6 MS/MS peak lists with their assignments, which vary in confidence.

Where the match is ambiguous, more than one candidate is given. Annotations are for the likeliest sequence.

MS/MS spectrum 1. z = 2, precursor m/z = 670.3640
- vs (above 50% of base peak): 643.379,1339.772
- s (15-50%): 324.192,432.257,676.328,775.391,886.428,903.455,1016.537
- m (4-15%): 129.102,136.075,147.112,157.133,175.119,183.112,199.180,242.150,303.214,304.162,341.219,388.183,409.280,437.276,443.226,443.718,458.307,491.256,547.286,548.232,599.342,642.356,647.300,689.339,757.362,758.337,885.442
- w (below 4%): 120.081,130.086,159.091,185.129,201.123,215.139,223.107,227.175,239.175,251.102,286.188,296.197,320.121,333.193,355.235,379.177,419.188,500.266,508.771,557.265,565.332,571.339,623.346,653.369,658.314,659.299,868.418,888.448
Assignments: y1-18 at 129.102, y1-17 at 130.086, y1 at 147.112, a2 at 183.112, internal-LL-28 at 199.180, internal-LL at 227.175, internal-LQ at 242.150, y2-17 at 286.188, a3 at 296.197, y2 at 303.214, b3 at 324.192, internal-LQV at 341.219, internal-LLQ at 355.235, a4 at 409.280, y3 at 432.257, b4 at 437.276, y7-18^2 at 443.226, y7-17^2 at 443.718, y8-17^2 at 500.266, y8^2 at 508.771, y4 at 547.286, b5 at 565.332, y5-18 at 658.314, y5-17 at 659.299, y5 at 676.328, y6 at 775.391, y7-18 at 885.442, y7-17 at 886.428, y7 at 903.455, y8 at 1016.537
Top hit: [Glu->pyro-Glu]-EVLLQVEDERK
Posterior probability: 75%
Neutral mass: 1338.713 Da

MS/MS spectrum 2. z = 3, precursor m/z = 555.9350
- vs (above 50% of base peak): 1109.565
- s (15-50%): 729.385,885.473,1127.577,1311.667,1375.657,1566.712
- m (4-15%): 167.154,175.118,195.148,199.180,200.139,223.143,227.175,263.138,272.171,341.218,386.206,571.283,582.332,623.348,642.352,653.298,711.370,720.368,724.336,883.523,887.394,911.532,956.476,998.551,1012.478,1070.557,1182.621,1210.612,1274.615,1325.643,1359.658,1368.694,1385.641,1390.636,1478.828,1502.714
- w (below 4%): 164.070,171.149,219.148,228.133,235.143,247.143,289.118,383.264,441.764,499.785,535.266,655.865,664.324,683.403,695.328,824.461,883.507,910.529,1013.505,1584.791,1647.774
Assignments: y1 at 175.118, a2 at 235.143, b2 at 263.138, y8-17 at 956.476, y9 at 1070.557, y10-18 at 1109.565, y10 at 1127.577, y11-64 at 1210.612, y11 at 1274.615, y12-18 at 1385.641, y13-64 at 1502.714, y13 at 1566.712
Top hit: VYT[Formyl]M[Oxidation]GPPREELSSR
Posterior probability: 25%
Alternative assignments: [Formyl]-VYTM[Oxidation]GPPREELSSR (confidence 10%)
These differ only in where the modification sits.
Neutral mass: 1664.783 Da

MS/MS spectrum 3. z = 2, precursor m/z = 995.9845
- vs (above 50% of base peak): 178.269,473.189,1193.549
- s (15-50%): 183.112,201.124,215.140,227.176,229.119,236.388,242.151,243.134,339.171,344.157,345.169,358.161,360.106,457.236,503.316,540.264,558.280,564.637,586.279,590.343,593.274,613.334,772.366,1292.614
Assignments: internal-LS-18 at 183.112, internal-LS at 201.124, a2 at 215.140, internal-IL at 227.176, internal-DI at 229.119, b2 at 243.134, b3 at 358.161, internal-EDD at 360.106, b4 at 473.189, y4 at 503.316, a5 at 558.280, b5 at 586.279, y10 at 1193.549, y11 at 1292.614
Top hit: LEDDILVMDDQNSK[Formyl]LSK
Posterior probability: 80%
Neutral mass: 1989.954 Da

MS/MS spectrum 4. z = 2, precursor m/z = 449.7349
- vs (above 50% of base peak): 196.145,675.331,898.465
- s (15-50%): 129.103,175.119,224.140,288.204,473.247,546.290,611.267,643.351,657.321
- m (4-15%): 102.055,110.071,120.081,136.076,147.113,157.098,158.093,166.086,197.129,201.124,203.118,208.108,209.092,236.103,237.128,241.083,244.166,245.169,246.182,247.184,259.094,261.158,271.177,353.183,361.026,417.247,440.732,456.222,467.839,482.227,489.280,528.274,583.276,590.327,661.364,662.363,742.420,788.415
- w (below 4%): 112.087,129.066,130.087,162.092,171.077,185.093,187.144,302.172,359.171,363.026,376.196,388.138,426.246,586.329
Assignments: none
Top hit: unassigned
Neutral mass: 897.455 Da

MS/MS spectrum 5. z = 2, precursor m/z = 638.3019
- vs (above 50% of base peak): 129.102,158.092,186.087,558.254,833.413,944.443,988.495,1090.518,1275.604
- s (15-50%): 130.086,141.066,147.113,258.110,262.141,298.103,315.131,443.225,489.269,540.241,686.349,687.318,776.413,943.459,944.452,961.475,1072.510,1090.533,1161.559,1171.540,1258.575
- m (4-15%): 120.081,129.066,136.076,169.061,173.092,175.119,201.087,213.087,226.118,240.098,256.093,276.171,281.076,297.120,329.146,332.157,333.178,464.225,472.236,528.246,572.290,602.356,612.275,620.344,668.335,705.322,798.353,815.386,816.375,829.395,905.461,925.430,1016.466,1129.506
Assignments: immonium F at 120.081, y1-18 at 129.102, y1-17 at 130.086, y1 at 147.113, a2 at 158.092, b2-17 at 169.061, internal-AE-28 at 173.092, b2 at 186.087, internal-AE at 201.087, internal-KD[Dehydrated] at 226.118, internal-EQ-18 at 240.098, internal-EQ at 258.110, y2 at 262.141, internal-FK at 276.171, b3-18 at 297.120, b3-17 at 298.103, b3 at 315.131, internal-AEQ at 329.146, y3 at 333.178, y4-18 at 443.225, y8-18^2 at 472.236, y5-18 at 540.241, y5 at 558.254, y6-18 at 668.335, y6 at 686.349, b7-17 at 798.353, y7 at 833.413, y8-18 at 943.459, y8-17 at 944.443, y8 at 961.475, y9-18 at 1072.510, y9 at 1090.518, y10 at 1161.559, precursor at 1275.604
Top hit: NAEQFKD[Dehydrated]QADK
Posterior probability: 80%
Neutral mass: 1274.589 Da

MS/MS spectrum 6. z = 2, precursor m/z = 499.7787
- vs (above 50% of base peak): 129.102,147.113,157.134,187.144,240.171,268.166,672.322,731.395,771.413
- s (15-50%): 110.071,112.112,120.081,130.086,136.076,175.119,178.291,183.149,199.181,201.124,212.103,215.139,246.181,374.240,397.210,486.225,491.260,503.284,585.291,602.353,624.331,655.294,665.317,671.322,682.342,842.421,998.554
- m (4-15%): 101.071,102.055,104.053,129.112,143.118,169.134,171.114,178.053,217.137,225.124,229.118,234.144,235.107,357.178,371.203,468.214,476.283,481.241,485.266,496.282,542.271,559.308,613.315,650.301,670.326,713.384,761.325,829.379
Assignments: immonium Q at 101.071, immonium E at 102.055, a1 at 112.112, y1-18 at 129.102, y1-17 at 130.086, y1 at 147.113, a2 at 240.171, y2 at 246.181, b2 at 268.166, internal-QEV at 357.178, y4 at 374.240, b3 at 397.210, b4 at 496.282, y5 at 503.284, y6 at 602.353, b6-17 at 665.317, b6 at 682.342, y7-18 at 713.384, y7 at 731.395, y8-17 at 842.421, precursor at 998.554
Top hit: [Delta:H(2)C(2)]-LQEVEGAVK
Posterior probability: 90%
Intensity explained: 43%
Bonds covered: 7 of 8
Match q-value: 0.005
Neutral mass: 997.543 Da
Order taken from the database: L1-Q2

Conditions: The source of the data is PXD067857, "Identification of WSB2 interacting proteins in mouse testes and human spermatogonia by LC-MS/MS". Species in the dataset: Homo sapiens and Mus musculus. The study identifies proteins interacting with WSB2 in mouse testes and in a human spermatogonia cell line. Lysates were immunoprecipitated with an anti-WSB2 antibody or control IgG and the co-precipitated proteins identified by label-free LC-MS/MS. The peptides come from proteins digested with trypsin. For these measurements the instrument was Orbitrap Fusion Lumos. Peaks come from MaxQuant's processed lists, in which most multiply charged fragments are given as 1+.